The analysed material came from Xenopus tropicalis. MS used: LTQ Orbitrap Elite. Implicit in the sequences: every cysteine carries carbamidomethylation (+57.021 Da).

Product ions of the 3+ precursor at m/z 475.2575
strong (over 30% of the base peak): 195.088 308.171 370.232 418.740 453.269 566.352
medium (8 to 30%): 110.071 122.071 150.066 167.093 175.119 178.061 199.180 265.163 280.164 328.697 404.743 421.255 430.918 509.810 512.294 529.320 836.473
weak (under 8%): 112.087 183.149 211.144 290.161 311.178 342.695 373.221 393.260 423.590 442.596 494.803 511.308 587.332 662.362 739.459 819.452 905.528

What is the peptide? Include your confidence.
GHLIPS[+79.9663]PLPTRR (0.99)

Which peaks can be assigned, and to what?
immonium H (110.071); immonium R-NH3 (112.087); a(2) (167.093); y(1) (175.119); internal IP-CO (183.149); b(2) (195.088); internal IP (211.144); y(4)++ (265.163); b(3)-H2O (290.161); b(3) (308.171); b(7)-H3PO4++ (342.695); y(6)++ (370.232); a(4) (393.260); y(7)-H3PO4++ (404.743); b(4) (421.255); p-H3PO4+++ (442.596); y(8)-H3PO4++ (453.269); y(9)-H3PO4++ (509.810); y(4)-H2O (511.308); y(4)-NH3 (512.294); y(4) (529.320); y(10)-H3PO4++ (566.352); b(6)-H3PO4 (587.332); y(6) (739.459); y(8)-H3PO4 (905.528)

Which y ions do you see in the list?
y1, y4 and y6.